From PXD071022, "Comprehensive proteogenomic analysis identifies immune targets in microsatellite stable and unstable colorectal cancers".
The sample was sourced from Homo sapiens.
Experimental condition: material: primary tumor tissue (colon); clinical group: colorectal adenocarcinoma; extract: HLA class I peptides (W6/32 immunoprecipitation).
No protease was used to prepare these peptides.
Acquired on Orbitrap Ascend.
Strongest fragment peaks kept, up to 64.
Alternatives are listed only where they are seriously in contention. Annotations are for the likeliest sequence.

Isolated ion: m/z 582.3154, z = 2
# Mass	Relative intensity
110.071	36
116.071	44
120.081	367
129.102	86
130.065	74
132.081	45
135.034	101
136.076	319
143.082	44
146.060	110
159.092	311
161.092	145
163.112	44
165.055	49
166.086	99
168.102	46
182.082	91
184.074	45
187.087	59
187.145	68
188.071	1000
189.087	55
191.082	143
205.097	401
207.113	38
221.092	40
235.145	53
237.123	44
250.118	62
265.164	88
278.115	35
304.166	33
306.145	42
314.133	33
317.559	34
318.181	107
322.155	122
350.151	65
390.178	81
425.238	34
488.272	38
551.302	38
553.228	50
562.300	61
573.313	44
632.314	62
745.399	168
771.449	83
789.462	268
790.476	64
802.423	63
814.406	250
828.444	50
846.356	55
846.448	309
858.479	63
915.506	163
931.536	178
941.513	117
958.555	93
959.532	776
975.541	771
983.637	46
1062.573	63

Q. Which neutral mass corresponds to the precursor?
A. M = (m/z − 1.00728) × 2 = 1162.616 Da.

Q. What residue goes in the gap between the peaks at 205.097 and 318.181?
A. It works out to 113.084, which fits leucine or isoleucine (L/I) (residue mass 113.084).

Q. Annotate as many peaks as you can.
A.
W immonium 159.092
a2 161.092
y1-H2O 187.087
b2 189.087
y1 205.097
y2 318.181
y7²⁺ 488.272
precursor-H2O²⁺ 573.313
b5 632.314
b6 745.399
y6-H2O 771.449
y6 789.462
b7 846.448
a8 931.536
b8-H2O 941.513
b8 959.532
y7 975.541
y8 1062.573

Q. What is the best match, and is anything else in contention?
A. TSWTRITLW
Probability correct: 0.99

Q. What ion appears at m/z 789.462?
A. m/z: 789.462 | Ion: y6 | Description: the last 6 residues (TRITLW), charge 1+

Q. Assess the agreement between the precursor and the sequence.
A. Theoretical m/z 582.3140; mass error +2.4 ppm.

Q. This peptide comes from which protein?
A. Lysosomal alpha-glucosidase (GAA, P10253), residues 271 to 279.

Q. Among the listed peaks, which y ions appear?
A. y1, y2, y6, y7 and y8.